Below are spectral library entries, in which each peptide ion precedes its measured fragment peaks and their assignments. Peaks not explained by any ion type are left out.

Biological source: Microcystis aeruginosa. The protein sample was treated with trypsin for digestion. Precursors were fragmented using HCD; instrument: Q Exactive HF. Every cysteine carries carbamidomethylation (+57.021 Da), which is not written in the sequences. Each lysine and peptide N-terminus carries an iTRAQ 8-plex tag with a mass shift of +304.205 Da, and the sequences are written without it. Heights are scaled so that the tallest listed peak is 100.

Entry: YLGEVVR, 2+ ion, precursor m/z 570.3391
    175.119[100] y1
    468.276[39] b1
    672.403[38] y6
    767.421[35] b4
    373.255[29] y3
    559.320[28] y5
    158.092[21] y1-NH3
    257.161[21] y2-NH3
    440.280[14] a1
    866.491[13] b5
    581.361[12] b2
    305.211[12] cleaved tag
    286.140[12] int(GEV)
    112.087[11] immonium R-NH3
    274.187[10] y2
    300.155[10] int(LGE)
    638.377[10] b3
    399.222[9] int(LGEV)
    739.426[7] a4
    102.055[7] immonium E
    136.076[7] immonium Y
    356.228[6] y3-NH3
    553.365[5] a2
    157.108[4] y1-H2O
Posterior probability: 0.99

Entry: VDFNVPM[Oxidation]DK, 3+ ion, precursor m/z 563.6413
    780.415[100] b4
    519.305[97] b2
    451.315[66] y1
    404.278[61] b1
    405.719[48] y4^2
    566.341[37] y2
    746.431[35] y4-CH4SO
    666.373[35] b3
    305.209[31] cleaved tag
    373.719[27] y4-CH4SO^2
    649.380[20] y3-CH4SO
    810.431[19] y4
    245.095[17] int(PM[Oxidation])
    548.332[14] y2-H2O
    713.378[14] y3
    235.108[12] int(DF-CO)
    752.421[12] a4
    376.283[10] a1
    879.487[10] b5
    638.379[10] a3
    262.118[10] int(FN)
    360.123[8] int(PM[Oxidation]D)
    325.191[7] y3-CH4SO^2
    217.099[5] int(PM[Oxidation]-CO)
    357.192[5] y3^2
    851.484[5] a5
    263.102[4] int(DF)
Posterior probability: 0.99

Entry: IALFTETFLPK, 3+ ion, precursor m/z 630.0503
    548.367[100] y2
    451.316[55] y1
    602.414[50] b3
    489.330[48] b2
    418.293[45] b1
    274.687[41] y2^2
    749.483[32] b4
    1062.605[24] b7-H2O
    305.209[20] cleaved tag
    832.517[11] b5-H2O
    979.570[10] b6
    102.055[9] immonium E
    850.527[8] b5
    721.485[7] a4
Posterior probability: 0.99